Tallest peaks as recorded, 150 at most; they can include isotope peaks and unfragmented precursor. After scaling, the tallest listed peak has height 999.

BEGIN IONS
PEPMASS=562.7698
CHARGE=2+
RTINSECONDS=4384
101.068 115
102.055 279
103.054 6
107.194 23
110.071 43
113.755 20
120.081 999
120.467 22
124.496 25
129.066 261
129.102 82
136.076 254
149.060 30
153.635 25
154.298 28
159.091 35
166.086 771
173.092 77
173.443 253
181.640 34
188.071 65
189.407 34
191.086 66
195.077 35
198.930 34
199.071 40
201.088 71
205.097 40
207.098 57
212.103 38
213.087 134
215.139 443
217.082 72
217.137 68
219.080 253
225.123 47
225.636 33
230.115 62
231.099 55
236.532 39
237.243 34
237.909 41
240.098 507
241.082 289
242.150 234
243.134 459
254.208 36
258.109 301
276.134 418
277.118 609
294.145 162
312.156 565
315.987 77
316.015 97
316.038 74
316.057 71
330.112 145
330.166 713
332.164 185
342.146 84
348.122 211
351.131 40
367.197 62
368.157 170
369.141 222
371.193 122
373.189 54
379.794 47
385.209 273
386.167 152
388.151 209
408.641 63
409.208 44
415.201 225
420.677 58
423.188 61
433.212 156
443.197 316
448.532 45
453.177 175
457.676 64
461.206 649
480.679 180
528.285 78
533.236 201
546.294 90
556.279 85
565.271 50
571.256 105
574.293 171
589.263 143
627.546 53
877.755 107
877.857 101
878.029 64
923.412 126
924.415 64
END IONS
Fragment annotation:
166.086  y1+ +F
294.145  y2+ +Q
423.188  y3+ +E
243.134  b2+ +LE
330.166  b3+ +S
461.206  b4+ +M
574.293  b5+ +I
276.134  y2-H2O+
277.118  y2-NH3+
533.236  y4-H2O+
225.123  b2-H2O+
312.156  b3-H2O+
443.197  b4-H2O+
556.279  b5-H2O+
215.139  a2+
433.212  a4+
546.294  a5+
191.086  int. SM-CO
199.071  int. ES-H2O
217.082  int. ES
219.080  int. SM
230.115  int. QE-CO
240.098  int. QE-H2O
242.150  int. IQ
258.109  int. QE
330.112  int. ESM-H2O
332.164  int. SMI
348.122  int. ESM
368.157  int. QEQ-H2O
371.193  int. IQE
373.189  int. MIQ
386.167  int. QEQ
102.055  immonium E
120.081  immonium F
Proposed peptide: LESMIQEQF - secure, 99%
Monoisotopic mass: 1123.5220 Da
Precursor error: +2.7 ppm
Explained intensity: 64%

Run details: Material from Homo sapiens was analysed. Measurement was carried out with no protease digestion. Which instrument? Orbitrap Fusion.